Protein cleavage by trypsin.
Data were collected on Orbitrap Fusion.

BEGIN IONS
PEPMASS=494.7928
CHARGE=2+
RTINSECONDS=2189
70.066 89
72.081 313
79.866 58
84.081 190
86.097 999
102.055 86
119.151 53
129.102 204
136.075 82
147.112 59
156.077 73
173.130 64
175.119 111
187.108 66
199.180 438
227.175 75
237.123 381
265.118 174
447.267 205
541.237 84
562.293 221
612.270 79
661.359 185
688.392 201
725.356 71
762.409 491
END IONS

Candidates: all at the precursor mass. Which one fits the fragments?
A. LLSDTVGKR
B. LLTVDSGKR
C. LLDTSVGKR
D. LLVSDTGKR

B. The matched b and y ions number 3 for A, 6 for B, 3 for C and 3 for D.

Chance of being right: 0.99
Peaks accounted for: [(175.119, "y1"), (447.267, "y4"), (562.293, "y5"), (661.359, "y6"), (762.409, "y7"), (227.175, "b2"), (199.180, "a2"), (72.081, "V immonium"), (84.081, "K-NH3 immonium"), (86.097, "L/I immonium")]